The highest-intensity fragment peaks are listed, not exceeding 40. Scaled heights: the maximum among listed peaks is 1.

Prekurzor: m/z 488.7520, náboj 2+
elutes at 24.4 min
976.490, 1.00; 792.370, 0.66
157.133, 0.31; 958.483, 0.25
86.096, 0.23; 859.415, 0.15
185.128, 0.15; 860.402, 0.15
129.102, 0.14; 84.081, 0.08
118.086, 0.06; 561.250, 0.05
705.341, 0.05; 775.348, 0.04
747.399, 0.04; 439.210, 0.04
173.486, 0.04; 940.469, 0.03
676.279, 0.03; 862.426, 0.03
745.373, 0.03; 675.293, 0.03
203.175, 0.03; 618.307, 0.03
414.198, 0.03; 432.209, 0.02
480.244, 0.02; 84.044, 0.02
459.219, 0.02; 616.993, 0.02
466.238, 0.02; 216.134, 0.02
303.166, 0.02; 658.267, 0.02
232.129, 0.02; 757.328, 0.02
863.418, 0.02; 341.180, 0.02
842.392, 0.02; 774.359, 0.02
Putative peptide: ALSSKEENV (0.99)
Calculated mass: 975.4873 Da
Mass error: +2.2 ppm
Share of listed intensity explained: 74%
Cleavages seen: 5 of 8
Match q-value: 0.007
From protein: Zinc finger C3H1 domain-containing protein (ZFC3H1, O60293)
Order not fixed by the main ion series: A1-L2, K5-E7
Marked peaks: 976.49: precursor+, 792.37: y7+, 157.13: a2+, 86.10: imm(L/I), 859.42: b8+, 185.13: b2+, 84.08: imm(K-NH3), 118.09: y1+, 705.34: y6+, 775.35: y7-NH3+, 745.37: b7+, 618.31: y5+, 432.21: internal SSKE, 84.04: imm(E-H2O), 216.13: internal SK, 303.17: internal SSK, 232.13: y2+, 341.18: b4-H2O+, 842.39: b8-NH3+, 774.36: y7-H2O+

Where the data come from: This one is from Homo sapiens. HLA-I complexes from SK-N-MC/HLA-A*02:01 cells were immunoprecipitated (bb7.2 then w6/32) and acid-eluted. Peptides were fractionated on monolithic C18 RP-HPLC into pools, then analysed label-free on an Orbitrap Fusion. Experimental condition: run type: fraction series; strain: SK-N-MC expressing HLA-A*02:01; material: cells; health: Ewing sarcoma; treatment: untreated; extract: HLA class I peptides (bb7.2 immunoprecipitation); fraction: 9. Protease treatment was omitted before the peptides were measured. Acquisition was done on Orbitrap Fusion.